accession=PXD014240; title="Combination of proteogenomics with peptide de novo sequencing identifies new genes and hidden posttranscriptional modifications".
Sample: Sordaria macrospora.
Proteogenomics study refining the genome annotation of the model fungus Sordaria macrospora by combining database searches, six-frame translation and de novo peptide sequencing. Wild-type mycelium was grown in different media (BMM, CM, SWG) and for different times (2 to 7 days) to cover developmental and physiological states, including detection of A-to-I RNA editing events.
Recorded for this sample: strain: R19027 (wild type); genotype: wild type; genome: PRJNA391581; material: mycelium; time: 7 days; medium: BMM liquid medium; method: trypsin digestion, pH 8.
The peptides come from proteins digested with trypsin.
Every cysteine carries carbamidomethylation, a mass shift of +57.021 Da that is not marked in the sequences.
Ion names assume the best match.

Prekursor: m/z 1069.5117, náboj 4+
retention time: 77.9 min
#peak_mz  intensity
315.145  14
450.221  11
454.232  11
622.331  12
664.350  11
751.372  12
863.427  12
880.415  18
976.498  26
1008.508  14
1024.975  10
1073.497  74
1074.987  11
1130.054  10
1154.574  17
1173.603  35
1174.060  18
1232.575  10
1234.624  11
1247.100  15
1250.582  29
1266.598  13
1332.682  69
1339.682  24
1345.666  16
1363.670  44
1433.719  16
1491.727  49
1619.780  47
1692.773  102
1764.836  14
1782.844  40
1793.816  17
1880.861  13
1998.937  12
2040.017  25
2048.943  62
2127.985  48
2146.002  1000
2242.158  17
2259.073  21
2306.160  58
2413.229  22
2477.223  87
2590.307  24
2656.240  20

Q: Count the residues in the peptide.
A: 37 residues.

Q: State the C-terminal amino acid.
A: R (arginine).

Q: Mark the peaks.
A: y5 = 622.331, y6 +E = 751.372, y7 +E = 880.415, y8 +K = 1008.508, y10 +EE = 1266.598, y14 = 1692.773, y15 +T = 1793.816, y16 +S = 1880.861, y18 +PA = 2048.943, y18²⁺ = 1024.975, y19 +P = 2146.002, y19²⁺ = 1073.497, y20 +L = 2259.073, y20²⁺ = 1130.054, y22²⁺ +FS = 1247.100, y23 +Y = 2656.240, b8 = 863.427, b9 +I = 976.498, b11 +NC = 1250.582, b12 +I = 1363.670, b13 +Q = 1491.727, b14 +Q = 1619.780, b15 +Y = 1782.844, y19-H2O = 2127.985, b11-H2O = 1232.575, b12-H2O = 1345.666, b15-H2O = 1764.836, b17-H2O = 1998.937, PPAST internal = 454.232

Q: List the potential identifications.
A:
1. ESPLLHGEINCIQQYFSLPPASTPEEAEEKEEGQVYR (prob. 99%)

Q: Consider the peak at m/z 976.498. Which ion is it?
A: Ion b9 is the peak at m/z 976.498: the first 9 residues (ESPLLHGEI), charge 1+.

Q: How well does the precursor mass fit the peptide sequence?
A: We calculate m/z 1069.5101, so the error is +1.5 ppm.

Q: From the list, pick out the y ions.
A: y5, y6, y7, y8, y10, y14, y15, y16, y18, y19, y20, y22 and y23.

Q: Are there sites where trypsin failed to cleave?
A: The peptide has 1, after K30.